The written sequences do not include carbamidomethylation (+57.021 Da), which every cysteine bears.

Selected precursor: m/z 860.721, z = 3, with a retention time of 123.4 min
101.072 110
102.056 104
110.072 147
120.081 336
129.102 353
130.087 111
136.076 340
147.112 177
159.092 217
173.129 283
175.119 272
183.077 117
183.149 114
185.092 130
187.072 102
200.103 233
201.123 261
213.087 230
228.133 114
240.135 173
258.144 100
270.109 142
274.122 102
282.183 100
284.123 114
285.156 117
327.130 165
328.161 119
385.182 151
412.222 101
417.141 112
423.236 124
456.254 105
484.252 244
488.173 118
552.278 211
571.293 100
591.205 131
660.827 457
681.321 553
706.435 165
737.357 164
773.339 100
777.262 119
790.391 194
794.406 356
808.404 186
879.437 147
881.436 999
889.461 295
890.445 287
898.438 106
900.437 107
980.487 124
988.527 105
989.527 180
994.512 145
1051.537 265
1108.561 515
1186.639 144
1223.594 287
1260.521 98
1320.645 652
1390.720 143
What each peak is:
- 175.119: y1 +R
- 423.236: y3 +FT
- 552.278: y4 +E
- 681.321: y5 +E
- 794.406: y6 +L
- 881.436: y7 +S
- 994.512: y8 +L
- 1051.537: y9 +G
- 1108.561: y10 +G
- 1223.594: y11 +D
- 1320.645: y12 +P
- 660.827: y12^2+
- 200.103: b2 +AQ
- 328.161: b3 +Q
- 385.182: b4 +G
- 484.252: b5 +V
- 571.293: b6 +S
- 773.339: b8 +SD
- 1260.521: b12
- 183.077: b2-17
- 456.254: a5
- 173.129: LS-28 internal
- 185.092: DP-28 internal
- 187.072: DA internal
- 201.123: LS internal
- 213.087: DP internal
- 228.133: GGL internal
- 240.135: GLS-18 internal
- 258.144: GLS internal
- 270.109: PDG internal
- 284.123: ADP internal
- 285.156: QGV internal
- 327.130: PDGG internal
- 417.141: DWD internal
- 101.072: Q immonium
- 102.056: E immonium
- 120.081: F immonium
- 159.092: W immonium
Proposed sequence: AQQGVSSDWDADPDGGLSLEEFTR [0.99]
Modified residues: none
Molecular formula: C109H162N30O43
Calculated monoisotopic mass: 2579.1412 Da
Matched intensity: 68%
From protein: Mitochondrial adenyl nucleotide antiporter SLC25A23 (Slc25a23, Q6GQS1)
Position in protein: 49-72
Taxon: Mus musculus

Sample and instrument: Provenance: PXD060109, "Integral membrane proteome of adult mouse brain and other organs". Sample species: Mus musculus. Conditions of this sample: genotype: wild type; material: bladder; extract: integral membrane fraction (carbonate-extracted); time: adult. The digestion used trypsin.